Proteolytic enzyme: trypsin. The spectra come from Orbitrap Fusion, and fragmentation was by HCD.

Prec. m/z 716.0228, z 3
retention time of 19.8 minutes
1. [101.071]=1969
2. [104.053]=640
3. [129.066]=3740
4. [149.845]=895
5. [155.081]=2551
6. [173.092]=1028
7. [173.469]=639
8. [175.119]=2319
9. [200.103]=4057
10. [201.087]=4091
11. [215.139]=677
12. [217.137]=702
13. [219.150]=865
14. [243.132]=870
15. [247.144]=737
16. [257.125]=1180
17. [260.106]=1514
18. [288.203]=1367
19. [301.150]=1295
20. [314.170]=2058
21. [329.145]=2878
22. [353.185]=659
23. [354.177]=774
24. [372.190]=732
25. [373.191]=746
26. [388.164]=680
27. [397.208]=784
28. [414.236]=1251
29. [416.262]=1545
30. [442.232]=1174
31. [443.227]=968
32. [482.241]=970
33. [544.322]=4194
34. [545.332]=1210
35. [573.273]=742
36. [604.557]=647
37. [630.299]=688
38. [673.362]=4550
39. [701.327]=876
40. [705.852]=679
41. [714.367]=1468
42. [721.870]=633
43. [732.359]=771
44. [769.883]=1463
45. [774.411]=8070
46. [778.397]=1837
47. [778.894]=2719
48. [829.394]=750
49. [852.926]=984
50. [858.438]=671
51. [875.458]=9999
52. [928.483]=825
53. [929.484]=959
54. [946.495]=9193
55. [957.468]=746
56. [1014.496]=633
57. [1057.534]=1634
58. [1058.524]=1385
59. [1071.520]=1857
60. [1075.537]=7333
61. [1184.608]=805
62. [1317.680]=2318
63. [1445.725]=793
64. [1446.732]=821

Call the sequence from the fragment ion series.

At charge 3+, a precursor m/z of 716.0228 gives a neutral mass of 2145.047 Da.

From the C-terminus, the y series, with water plus one proton (19.018) as its origin:
y1 175.119: +156.101 = R
y2 288.203: +113.084 = L/I
y3 416.262: +128.059 = Q
y4 544.322: +128.060 = Q
y5 673.362: +129.040 = E
y6 774.411: +101.049 = T
y7 875.458: +101.047 = T
y8 946.495: +71.037 = A
y9 1075.537: +129.042 = E
y 1317.680: +242.143 = possibly E + L/I, or K + N
y 1445.725: +128.045 = Q
The gap from the last y ion to the whole peptide (MH+) is 700.33, which corresponds to residues not identified by this step

Reading the b ions from the N-terminus, with a proton (1.007) as the start:
b 129.066: +128.059 = possibly Q, or A + G
b 200.103: +71.037 = A
b 329.145: +129.042 = E
b 442.232: +113.087 = L/I
b 573.273: +131.041 = M
b 701.327: +128.054 = Q
b 829.394: +128.067 = Q
b 1071.520: +242.126 = possibly E + L/I, or K + N

Together the steps give [128.059 Da]AELMQQ[242.126 Da]EATTEQQLR, with each open stretch written as its mass. L = Leu or Ile.

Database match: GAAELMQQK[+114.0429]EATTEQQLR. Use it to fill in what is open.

GA accounts for the 128.059 gap (calc. 128.059).
K[+114.0429] accounts for the 242.126 gap (calc. 242.138).
Total: 2145.048 Da calculated, 2145.047 Da from the precursor.

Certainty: 99%
Fragment assignments:
175.119 y1
288.203 y2
416.262 y3
544.322 y4
673.362 y5
774.411 y6
875.458 y7
946.495 y8
1075.537 y9
1317.680 y10
1445.725 y11
852.926 y13²⁺
129.066 b2
200.103 b3
329.145 b4
442.232 b5
573.273 b6
701.327 b7
829.394 b8
1071.520 b9
858.438 y7-NH3
928.483 y8-H2O
1057.534 y9-H2O
1058.524 y9-NH3
714.367 y11-H2O²⁺
778.397 y12-H2O²⁺
778.894 y12-NH3²⁺
101.071 a2
301.150 a4
414.236 a5
155.081 int. AT-H2O
173.092 int. AT
201.087 int. AE
215.139 int. EL-CO
243.132 int. EL
257.125 int. QQ
260.106 int. MQ
314.170 int. AEL
354.177 int. K[+114.0429]E-H2O
372.190 int. K[+114.0429]E
373.191 int. LMQ
388.164 int. MQQ
443.227 int. K[+114.0429]EA
630.299 int. MQQK[+114.0429]
104.053 imm(M)
929.484 y8-H2O+i
1446.732 y11+i